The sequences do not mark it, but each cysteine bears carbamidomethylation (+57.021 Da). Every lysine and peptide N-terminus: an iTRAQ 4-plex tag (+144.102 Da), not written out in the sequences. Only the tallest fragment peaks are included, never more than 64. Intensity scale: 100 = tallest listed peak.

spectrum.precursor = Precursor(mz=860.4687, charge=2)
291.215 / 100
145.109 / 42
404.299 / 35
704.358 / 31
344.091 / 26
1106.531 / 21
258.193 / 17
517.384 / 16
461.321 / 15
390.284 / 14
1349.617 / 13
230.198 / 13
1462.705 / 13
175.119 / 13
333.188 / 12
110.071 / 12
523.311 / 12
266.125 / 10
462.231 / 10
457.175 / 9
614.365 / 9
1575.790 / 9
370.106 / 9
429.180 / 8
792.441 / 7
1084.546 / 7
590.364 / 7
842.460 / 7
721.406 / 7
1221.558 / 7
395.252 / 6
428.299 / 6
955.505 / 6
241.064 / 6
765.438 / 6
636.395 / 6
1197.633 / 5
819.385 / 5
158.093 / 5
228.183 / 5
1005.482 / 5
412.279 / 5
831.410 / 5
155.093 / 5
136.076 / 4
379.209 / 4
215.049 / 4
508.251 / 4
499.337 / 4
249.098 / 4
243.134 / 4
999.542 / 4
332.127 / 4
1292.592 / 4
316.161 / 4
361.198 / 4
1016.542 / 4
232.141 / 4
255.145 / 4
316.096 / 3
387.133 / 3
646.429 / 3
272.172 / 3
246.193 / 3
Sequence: IHQIEYAMEAVK [0.99]
Mods: only the fixed ones
Formula: C72[13C]6H126N18[15N]2O21S
Calculated monoisotopic mass: 1718.9269 Da
Precursor mass error: -2.4 ppm
Matched intensity: 46%
Backbone bonds with an ion: 11 of 11
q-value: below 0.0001
Source protein: Proteasome subunit alpha type-1 (Psma1, Q9R1P4)
Residues: 19-30
Organism: Mus musculus
Stretches of unproven order: none
Peaks accounted for:
ion	m/z
H immonium	110.071
Y immonium	136.076
tag ion	145.109
a1	230.198
b1	258.193
y1	291.215
internal AME	332.127
internal HQI	379.209
y2	390.284
b2	395.252
y3	461.321
internal HQIE	508.251
b3	523.311
y4	590.364
b4	636.395
y5	721.406
b5	765.438
y6	792.441
y7	955.505
b7	999.542
y8	1084.546
y9	1197.633

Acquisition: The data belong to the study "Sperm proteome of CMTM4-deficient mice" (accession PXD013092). This sample is of Mus musculus origin. Sample conditions: material: sperm; itraq mix: Cmtm4 knockout and wild type. The proteins underwent trypsin digestion. Instrument | Q Exactive.